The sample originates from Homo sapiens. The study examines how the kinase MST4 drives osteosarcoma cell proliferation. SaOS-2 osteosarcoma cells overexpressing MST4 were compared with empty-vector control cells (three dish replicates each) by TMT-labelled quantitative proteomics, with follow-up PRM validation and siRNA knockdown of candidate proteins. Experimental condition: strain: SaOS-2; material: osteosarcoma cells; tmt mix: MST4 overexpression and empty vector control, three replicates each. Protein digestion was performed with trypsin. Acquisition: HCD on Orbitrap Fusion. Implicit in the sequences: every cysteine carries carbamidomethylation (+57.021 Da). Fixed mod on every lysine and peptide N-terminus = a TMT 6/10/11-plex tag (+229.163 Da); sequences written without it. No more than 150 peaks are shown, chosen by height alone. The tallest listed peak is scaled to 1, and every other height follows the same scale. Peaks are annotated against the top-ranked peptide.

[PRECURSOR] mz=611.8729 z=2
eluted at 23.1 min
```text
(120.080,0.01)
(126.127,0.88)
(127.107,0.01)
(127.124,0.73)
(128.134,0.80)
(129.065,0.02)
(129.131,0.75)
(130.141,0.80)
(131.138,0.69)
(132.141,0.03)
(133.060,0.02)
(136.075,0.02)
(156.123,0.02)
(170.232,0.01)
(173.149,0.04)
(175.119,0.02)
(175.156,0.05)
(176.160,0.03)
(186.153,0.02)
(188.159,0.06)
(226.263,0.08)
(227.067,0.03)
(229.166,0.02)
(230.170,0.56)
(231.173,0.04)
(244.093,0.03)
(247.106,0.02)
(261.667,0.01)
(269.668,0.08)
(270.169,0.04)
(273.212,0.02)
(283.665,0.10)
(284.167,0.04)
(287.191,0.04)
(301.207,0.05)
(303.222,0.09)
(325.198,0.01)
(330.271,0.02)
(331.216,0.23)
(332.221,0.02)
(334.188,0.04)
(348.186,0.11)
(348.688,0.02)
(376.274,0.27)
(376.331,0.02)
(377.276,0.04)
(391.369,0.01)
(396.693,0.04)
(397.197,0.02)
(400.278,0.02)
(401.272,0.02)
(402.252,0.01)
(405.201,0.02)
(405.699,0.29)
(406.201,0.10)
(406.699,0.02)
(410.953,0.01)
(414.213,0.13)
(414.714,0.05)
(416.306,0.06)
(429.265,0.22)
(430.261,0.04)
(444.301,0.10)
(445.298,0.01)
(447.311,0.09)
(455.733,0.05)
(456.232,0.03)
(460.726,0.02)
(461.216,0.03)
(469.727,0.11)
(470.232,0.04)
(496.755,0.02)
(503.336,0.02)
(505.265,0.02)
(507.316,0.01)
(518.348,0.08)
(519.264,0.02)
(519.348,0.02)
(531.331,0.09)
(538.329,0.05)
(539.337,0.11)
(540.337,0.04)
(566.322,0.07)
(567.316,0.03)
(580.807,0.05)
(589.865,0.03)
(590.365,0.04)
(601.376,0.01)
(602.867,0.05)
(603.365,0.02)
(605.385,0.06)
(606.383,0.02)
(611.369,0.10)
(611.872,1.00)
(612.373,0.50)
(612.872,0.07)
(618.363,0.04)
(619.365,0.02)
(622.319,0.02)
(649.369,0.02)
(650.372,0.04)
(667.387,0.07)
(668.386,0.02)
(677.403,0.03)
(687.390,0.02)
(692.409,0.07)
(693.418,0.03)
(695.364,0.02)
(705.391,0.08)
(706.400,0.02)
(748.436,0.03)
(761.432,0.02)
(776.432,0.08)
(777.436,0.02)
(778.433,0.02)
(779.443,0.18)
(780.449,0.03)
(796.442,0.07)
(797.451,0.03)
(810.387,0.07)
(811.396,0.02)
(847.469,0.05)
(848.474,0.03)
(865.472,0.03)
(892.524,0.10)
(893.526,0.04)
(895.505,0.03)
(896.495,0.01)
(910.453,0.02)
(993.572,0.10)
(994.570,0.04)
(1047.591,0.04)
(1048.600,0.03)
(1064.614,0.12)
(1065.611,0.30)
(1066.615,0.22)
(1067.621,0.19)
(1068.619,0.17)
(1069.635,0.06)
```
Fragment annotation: [(376.274, "y(1)"), (447.311, "y(2)"), (518.348, "y(3)"), (605.385, "y(4)"), (692.409, "y(5)"), (779.443, "y(6)"), (892.524, "y(7)"), (331.216, "b(1)"), (444.301, "b(2)"), (531.331, "b(3)"), (618.363, "b(4)"), (705.391, "b(5)"), (776.432, "b(6)"), (847.469, "b(7)"), (761.432, "y(6)-H2O"), (687.390, "b(5)-H2O"), (303.222, "a(1)"), (416.306, "a(2)"), (503.336, "a(3)"), (590.365, "a(4)"), (677.403, "a(5)"), (748.436, "a(6)"), (602.867, "p-H2O^2"), (611.872, "p^2"), (230.170, "cleaved tag"), (126.127, "tag reporter"), (127.124, "tag reporter"), (128.134, "tag reporter"), (129.131, "tag reporter"), (130.141, "tag reporter"), (131.138, "tag reporter"), (132.141, "tag reporter isotope"), (231.173, "cleaved tag isotope"), (332.221, "b(1) isotope"), (377.276, "y(1) isotope"), (519.348, "y(3) isotope"), (603.365, "p-H2O^2 isotope"), (606.383, "y(4) isotope"), (612.373, "p^2 isotope"), (612.872, "p^2 2nd isotope"), (619.365, "b(4) isotope"), (693.418, "y(5) isotope"), (706.400, "b(5) isotope"), (777.436, "b(6) isotope"), (780.449, "y(6) isotope"), (848.474, "b(7) isotope"), (893.526, "y(7) isotope")]
Plausible peptides:
1. TISSSAAK: 0.99
PTMs: only the fixed ones
Calculated monoisotopic mass: 1221.7334 Da
Precursor mass error: -1.8 ppm
Share of listed intensity explained: 66%
Species: Homo sapiens
Neutral mass: 1221.731 Da
Residues whose order the peaks leave open: none